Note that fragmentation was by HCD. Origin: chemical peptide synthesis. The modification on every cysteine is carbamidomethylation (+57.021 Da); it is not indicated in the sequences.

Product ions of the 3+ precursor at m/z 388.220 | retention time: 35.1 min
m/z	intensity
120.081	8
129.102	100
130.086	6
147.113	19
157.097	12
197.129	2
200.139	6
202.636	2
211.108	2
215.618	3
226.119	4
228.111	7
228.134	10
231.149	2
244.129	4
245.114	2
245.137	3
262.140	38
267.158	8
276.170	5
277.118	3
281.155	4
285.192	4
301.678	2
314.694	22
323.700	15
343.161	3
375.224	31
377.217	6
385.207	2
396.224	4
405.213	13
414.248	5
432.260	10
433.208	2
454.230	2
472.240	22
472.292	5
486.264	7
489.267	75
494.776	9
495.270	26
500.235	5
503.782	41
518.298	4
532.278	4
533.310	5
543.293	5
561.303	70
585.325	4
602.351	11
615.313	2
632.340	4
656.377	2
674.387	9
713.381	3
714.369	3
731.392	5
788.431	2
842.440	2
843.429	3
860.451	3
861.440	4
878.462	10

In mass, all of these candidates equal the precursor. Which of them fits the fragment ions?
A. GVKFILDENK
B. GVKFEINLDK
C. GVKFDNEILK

Answer: B
b and y ions with a match: 7 for A, 17 for B and 7 for C.

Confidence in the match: firm, 99%
Interpreted peaks: immonium F = 120.081, a2 = 129.102, y1-NH3 = 130.086, y1 = 147.113, b2 = 157.097, int. IN-CO = 200.139, int. IN = 228.134, y2-H2O = 244.129, y2-NH3 = 245.114, y4 2+ = 245.137, y2 = 262.140, int. KF = 276.170, int. FE = 277.118, b5 2+ = 281.155, b3 = 285.192, y5 2+ = 301.678, int. NLD = 343.161, y3 = 375.224, int. KFE = 405.213, b4-H2O = 414.248, b4 = 432.260, y4-NH3 = 472.240, y4 = 489.267, y8-H2O 2+ = 494.776, y8-NH3 2+ = 495.270, y8 2+ = 503.782, int. KFEI = 518.298, a5 = 533.310, b5-H2O = 543.293, b5 = 561.303, y5-NH3 = 585.325, y5 = 602.351, b6-H2O = 656.377, b6 = 674.387, y6-H2O = 713.381, y6-NH3 = 714.369, y6 = 731.392, b7 = 788.431, y7-H2O = 860.451, y7-NH3 = 861.440, y7 = 878.462